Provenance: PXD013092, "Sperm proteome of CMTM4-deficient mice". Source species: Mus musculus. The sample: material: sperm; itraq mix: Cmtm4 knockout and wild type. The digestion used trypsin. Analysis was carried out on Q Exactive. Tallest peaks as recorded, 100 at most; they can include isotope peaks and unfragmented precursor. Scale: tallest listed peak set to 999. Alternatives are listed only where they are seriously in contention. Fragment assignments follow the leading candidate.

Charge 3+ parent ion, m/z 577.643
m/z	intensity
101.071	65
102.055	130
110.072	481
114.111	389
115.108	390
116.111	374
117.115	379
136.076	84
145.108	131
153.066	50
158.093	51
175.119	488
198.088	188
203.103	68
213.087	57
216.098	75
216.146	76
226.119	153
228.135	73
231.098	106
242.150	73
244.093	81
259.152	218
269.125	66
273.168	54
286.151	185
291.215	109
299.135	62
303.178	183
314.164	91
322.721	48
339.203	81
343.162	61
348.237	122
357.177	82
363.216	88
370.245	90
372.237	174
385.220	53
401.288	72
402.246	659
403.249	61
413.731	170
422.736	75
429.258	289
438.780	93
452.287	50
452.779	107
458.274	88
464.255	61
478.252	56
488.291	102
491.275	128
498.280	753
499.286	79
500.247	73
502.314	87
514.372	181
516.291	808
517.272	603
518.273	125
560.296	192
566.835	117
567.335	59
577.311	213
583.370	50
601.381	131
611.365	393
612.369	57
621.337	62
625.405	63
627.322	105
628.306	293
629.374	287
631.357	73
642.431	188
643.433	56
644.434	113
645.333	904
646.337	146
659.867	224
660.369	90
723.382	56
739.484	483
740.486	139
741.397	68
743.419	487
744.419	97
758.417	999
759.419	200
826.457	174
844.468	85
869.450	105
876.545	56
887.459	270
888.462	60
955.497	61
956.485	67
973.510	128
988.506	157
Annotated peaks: 175.119 y1 | 303.178 y2 | 402.246 y3 | 517.272 y4 | 645.333 y5 | 758.417 y6 | 887.459 y7 | 988.506 y8 | 259.152 b1 | 372.237 b2 | 429.258 b3 | 516.291 b4 | 629.374 b5 | 743.419 b6 | 844.468 b7 | 973.510 b8 | 158.093 y1-NH3 | 286.151 y2-NH3 | 385.220 y3-NH3 | 500.247 y4-NH3 | 627.322 y5-H2O | 628.306 y5-NH3 | 314.164 y5-H2O(2+) | 741.397 y6-NH3 | 869.450 y7-H2O | 498.280 b4-H2O | 611.365 b5-H2O | 826.457 b7-H2O | 955.497 b8-H2O | 956.485 b8-NH3 | 601.381 a5 | 198.088 int NT-H2O | 203.103 int TE-CO | 213.087 int TE-H2O | 216.098 int NT | 228.135 int IN | 231.098 int TE | 242.150 int LQ | 244.093 int QD | 343.162 int QDV | 357.177 int LQD | 101.071 Imm-Q | 102.055 Imm-E | 145.108 tag ion | 114.111 reporter ion | 115.108 reporter ion | 116.111 reporter ion | 117.115 reporter ion | 403.249 y3+i | 499.286 b4-H2O+i | 518.273 y4+i | 612.369 b5-H2O+i | 646.337 y5+i | 744.419 b6+i | 759.419 y6+i | 888.462 y7+i
Rank 1: (+144.10)-NLGSINTELQDVQR, confident, 99%
Modified residues: an iTRAQ 4-plex tag on the N-terminus
Monoisotopic mass: 1729.9081 Da
Share of listed intensity explained: 72%
Protein match: Vesicle-trafficking protein SEC22b (Sec22b, O08547)
Protein positions: 134-147
Species: Mus musculus
Precursor neutral mass: 1729.907 Da
Order taken from the database: none